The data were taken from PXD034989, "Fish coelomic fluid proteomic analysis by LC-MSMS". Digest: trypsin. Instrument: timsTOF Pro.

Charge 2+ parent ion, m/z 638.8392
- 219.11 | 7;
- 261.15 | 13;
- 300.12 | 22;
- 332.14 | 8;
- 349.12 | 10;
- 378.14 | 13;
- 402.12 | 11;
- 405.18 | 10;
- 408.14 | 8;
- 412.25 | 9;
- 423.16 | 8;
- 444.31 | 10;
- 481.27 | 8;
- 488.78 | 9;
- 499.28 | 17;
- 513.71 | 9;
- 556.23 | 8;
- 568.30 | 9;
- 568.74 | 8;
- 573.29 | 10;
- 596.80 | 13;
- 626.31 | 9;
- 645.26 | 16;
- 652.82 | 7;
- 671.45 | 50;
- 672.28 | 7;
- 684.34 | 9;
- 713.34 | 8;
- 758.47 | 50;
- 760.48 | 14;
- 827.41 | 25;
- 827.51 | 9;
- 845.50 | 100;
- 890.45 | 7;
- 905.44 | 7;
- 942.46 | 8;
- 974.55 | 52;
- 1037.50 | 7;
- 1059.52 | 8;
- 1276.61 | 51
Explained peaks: y4 = 444.31, b8-18 = 645.26, y7 = 671.45, y8 = 758.47, y9-18 = 827.51, y9 = 845.50, y10 = 974.55
Proposed peptide: GGSTESSGGLLAIK
ID confidence: 0.90
Also possible: nothing close
Modifications: none | Formula: C53H93N15O21 | Observed mass: 1275.664 Da